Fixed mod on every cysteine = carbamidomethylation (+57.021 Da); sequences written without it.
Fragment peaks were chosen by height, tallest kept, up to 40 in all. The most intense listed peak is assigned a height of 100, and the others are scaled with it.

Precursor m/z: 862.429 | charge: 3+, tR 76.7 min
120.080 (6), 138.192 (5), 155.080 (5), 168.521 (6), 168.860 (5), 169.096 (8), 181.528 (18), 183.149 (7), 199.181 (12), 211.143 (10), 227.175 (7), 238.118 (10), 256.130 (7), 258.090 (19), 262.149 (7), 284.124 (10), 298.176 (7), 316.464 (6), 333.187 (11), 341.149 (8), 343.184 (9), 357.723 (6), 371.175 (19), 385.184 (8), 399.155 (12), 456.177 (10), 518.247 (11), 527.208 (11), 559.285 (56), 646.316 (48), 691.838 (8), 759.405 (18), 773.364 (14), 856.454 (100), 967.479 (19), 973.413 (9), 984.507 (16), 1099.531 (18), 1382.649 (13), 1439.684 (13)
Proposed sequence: LLPASFPCIFGPGEDQPLSPEASR (0.90)
Mods: only the fixed ones
Calculated mass: 2584.2632 Da
Intensity explained: 80%
Bond coverage: 11 of 23
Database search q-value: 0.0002
Organism: Mus musculus
Stretches of unproven order: P3-F10, P12-E14, P20-E21, S23-R24
Peak annotations: 262.149 [y2], 333.187 [y3], 559.285 [y5], 646.316 [y6], 759.405 [y7], 856.454 [y8], 984.507 [y9], 1099.531 [y10], 1382.649 [y13], 691.838 [y13^2+], 1439.684 [y14], 227.175 [b2], 967.479 [y9-17], 199.181 [a2], 155.080 [GP internal], 169.096 [PA internal], 183.149 [LP-28 internal], 211.143 [LP internal], 238.118 [PAS-18 internal], 256.130 [PAS internal], 258.090 [PC internal], 284.124 [PGE internal], 298.176 [PLS internal], 371.175 [PCI internal], 518.247 [FPCI internal], 527.208 [PGEDQ internal], 120.080 [immonium F]

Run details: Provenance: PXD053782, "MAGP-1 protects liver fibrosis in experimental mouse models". The sample is from Mus musculus. Experimental condition: material: liver extracellular matrix scaffold; genotype: wild type (Mfap2+/+ littermate); treatment: carbon tetrachloride (CCl4) injection; time: 8 weeks of CCl4; extract: decellularized insoluble matrix, in-solution digest. Protease for the digest: trypsin. Instrument and fragmentation method: LTQ Orbitrap Elite, HCD.